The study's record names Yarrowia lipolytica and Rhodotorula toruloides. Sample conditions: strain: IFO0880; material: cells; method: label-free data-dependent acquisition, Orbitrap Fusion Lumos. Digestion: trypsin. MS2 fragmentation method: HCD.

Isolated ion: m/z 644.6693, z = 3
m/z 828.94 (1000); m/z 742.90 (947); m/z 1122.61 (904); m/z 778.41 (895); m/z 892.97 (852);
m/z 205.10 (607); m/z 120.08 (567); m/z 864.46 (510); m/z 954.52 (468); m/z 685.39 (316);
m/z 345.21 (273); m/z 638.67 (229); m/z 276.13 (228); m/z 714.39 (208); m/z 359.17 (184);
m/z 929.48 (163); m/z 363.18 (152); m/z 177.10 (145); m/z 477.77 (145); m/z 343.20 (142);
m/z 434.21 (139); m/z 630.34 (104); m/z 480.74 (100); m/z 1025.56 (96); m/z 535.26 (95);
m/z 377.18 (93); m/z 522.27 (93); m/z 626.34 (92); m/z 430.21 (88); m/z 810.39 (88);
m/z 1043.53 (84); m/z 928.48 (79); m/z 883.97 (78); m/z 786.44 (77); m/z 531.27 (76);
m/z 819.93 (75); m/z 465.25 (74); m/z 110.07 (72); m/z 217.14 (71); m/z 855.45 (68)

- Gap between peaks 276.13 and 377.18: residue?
  Observed difference: 101.05. Matching residue: threonine (T). Residue mass: 101.05.

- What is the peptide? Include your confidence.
  #1 FGATAGPAHPAPATPATAPTK - secure, 99%

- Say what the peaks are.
  m/z 828.94: y18++
m/z 742.90: y16++
m/z 1122.61: y12
m/z 778.41: y17++
m/z 892.97: y20++
m/z 205.10: b2
m/z 120.08: immonium F
m/z 864.46: y19++
m/z 954.52: y10
m/z 685.39: y7
m/z 345.21: y3
m/z 638.67: p-H2O+++
m/z 276.13: b3
m/z 714.39: y15++
m/z 359.17: b4-H2O
m/z 363.18: GPAH internal
m/z 177.10: a2
m/z 477.77: y10++
m/z 343.20: y7++
m/z 630.34: y13++
m/z 480.74: b11-H2O++
m/z 1025.56: y11
m/z 377.18: b4
m/z 430.21: b5-H2O
m/z 810.39: b9
m/z 883.97: y20-H2O++
m/z 786.44: y8
m/z 819.93: y18-H2O++
m/z 110.07: immonium H
m/z 855.45: y19-H2O++

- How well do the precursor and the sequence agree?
  theoretical_mz=644.6706; error=-2.1 ppm.

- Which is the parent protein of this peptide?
  FGENESH: predicted gene_8.231 protein (FGENESH: predicted gene_8.231, A0A0K3CJ44, Rhodotorula toruloides), residues 730 to 750 (not unique: other genes encoding it, 1).

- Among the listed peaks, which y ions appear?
  y3, y7, y8, y10, y11, y12, y13, y15, y16, y17, y18, y19 and y20.